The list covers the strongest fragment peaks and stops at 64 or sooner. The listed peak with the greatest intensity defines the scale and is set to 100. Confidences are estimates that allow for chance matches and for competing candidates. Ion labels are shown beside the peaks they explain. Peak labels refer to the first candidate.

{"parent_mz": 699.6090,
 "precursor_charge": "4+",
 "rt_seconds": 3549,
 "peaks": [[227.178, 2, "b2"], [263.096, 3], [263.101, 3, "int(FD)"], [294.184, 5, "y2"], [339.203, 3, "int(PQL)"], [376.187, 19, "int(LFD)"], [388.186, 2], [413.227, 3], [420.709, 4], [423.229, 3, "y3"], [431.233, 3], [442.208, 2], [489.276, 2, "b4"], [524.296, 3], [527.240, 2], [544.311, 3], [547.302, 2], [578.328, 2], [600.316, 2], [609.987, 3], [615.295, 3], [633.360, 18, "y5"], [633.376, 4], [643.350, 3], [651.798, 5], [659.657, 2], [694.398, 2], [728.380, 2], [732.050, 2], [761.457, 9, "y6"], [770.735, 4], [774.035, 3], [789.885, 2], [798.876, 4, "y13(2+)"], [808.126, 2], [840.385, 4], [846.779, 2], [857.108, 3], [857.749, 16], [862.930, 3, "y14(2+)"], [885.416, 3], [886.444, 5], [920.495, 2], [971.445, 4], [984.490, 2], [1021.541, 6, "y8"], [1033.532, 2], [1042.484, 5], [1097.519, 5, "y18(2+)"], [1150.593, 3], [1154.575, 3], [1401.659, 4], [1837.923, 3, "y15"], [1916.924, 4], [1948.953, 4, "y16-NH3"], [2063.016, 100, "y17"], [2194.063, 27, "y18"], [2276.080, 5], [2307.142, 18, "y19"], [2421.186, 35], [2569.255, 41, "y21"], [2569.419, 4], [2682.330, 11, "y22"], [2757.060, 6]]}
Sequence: LLFDLMPQLKEEDMAEMKPIEFK [confident]
Modified residues: none | Monoisotopic mass: 2794.3995 Da | Mass error: +2.6 ppm

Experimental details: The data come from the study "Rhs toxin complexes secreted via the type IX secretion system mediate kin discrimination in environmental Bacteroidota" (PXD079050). The sample material stems from Chryseobacterium nematophagum. Overnight culture supernatants were filtered and proteins precipitated with TCA, then digested with trypsin by FASP. Peptides were run by nanoLC on a C18 Aurora column coupled to a timsTOF HT in DDA-PASEF mode. Conditions of this sample: material: culture supernatant (secreted proteins); time: overnight culture; extract: TCA precipitation. For digestion, trypsin was used. Data acquired on timsTOF HT.